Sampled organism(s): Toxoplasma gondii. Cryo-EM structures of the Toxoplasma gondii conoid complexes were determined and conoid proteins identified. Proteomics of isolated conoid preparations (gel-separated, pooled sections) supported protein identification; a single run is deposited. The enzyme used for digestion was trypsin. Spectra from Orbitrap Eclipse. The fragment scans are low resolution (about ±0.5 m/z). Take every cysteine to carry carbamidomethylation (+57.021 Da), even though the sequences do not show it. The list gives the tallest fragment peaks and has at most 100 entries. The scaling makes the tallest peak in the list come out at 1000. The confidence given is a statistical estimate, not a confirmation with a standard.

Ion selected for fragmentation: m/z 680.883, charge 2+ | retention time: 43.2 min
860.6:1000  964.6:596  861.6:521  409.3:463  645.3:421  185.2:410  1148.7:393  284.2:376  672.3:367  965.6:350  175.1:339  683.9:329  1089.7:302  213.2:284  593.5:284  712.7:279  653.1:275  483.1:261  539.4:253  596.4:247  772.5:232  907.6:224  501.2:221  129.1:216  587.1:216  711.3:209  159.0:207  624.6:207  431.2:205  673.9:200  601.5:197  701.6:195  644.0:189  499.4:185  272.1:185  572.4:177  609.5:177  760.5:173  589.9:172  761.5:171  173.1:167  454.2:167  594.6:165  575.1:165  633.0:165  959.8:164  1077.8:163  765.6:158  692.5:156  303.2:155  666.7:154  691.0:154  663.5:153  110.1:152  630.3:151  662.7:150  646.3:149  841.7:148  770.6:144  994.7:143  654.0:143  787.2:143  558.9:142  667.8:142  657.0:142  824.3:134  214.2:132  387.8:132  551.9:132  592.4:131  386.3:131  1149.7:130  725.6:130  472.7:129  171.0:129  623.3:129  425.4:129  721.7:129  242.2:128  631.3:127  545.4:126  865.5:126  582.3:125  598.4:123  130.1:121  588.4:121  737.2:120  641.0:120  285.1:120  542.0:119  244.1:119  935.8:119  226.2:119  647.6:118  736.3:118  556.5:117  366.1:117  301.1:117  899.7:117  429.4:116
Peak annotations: 175.1 -> y1, 185.2 -> a2, 213.2 -> b2, 284.2 -> b3, 303.2 -> y2, 539.4 -> y10++, 601.5 -> b6, 645.3 -> y6, 646.3 -> y6 isotope, 672.3 -> prec-H2O++, 760.5 -> y7, 907.6 -> y8, 964.6 -> y9, 965.6 -> y9 isotope, 1148.7 -> y11, 1149.7 -> y11 isotope
Peptide candidates:
- IVALGFDSPTGKR, 99%
Modifications: none
Theoretical neutral mass: 1359.7510 Da
Matched intensity: 24%
Protein: Transmembrane protein (TGME49_312150, A0A125YW17)